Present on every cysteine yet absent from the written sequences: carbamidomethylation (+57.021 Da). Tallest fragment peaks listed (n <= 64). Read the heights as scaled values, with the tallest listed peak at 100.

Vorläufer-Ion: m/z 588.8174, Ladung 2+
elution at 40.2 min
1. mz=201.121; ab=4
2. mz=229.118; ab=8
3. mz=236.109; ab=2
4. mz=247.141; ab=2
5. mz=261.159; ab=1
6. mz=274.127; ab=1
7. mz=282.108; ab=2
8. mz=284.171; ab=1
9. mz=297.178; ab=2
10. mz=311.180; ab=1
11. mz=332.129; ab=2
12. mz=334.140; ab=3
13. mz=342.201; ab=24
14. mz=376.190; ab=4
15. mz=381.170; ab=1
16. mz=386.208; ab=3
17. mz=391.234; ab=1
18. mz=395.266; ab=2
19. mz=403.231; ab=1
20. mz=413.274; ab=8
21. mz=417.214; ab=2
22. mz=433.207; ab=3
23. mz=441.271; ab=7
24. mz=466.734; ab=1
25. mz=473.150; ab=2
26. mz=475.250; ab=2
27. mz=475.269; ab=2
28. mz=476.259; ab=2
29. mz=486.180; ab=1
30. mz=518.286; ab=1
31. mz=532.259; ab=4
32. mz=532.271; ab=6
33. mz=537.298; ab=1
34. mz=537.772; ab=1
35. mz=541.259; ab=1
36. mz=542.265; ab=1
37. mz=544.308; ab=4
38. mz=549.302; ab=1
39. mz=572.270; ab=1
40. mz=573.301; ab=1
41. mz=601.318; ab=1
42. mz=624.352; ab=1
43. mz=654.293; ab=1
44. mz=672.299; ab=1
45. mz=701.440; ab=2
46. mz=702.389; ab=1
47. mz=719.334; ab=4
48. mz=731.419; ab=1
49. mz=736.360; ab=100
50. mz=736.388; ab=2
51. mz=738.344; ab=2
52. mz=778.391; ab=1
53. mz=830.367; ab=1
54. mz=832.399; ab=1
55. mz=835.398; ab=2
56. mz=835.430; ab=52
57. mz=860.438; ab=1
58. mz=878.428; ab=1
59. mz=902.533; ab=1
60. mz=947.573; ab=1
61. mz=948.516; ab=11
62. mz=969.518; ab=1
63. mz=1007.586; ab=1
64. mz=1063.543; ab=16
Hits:
1) LDIVFGEIDR - secure
Modified residues: none
Calculated monoisotopic mass: 1175.6186 Da
Explained intensity: 76%
Protein match: NADH-quinone oxidoreductase subunit D (nuoD, Q9A6X4)
Location: 389-398
Species: Caulobacter vibrioides
Specificity: one end was not made by the enzyme
Peak identities: 403.231 [y3], 532.271 [y4], 736.360 [y6], 835.430 [y7], 948.516 [y8], 1063.543 [y9], 229.118 [b2], 342.201 [b3], 441.271 [b4], 386.208 [y3-NH3], 572.270 [y5-NH3], 719.334 [y6-NH3], 201.121 [a2], 413.274 [a4], 247.141 [internal VF], 334.140 [internal FGE], 433.207 [internal VFGE]

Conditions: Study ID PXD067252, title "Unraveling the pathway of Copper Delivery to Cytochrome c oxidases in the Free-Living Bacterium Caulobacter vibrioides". Taxonomy: Caulobacter vibrioides NA1000. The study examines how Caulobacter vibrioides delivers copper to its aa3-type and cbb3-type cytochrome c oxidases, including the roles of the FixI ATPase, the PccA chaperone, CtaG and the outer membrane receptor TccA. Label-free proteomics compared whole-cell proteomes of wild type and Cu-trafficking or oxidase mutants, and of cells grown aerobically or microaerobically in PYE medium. The sample: strain: NA1000; material: whole cells. Cleaved with trypsin. Note that the instrument was timsTOF Pro.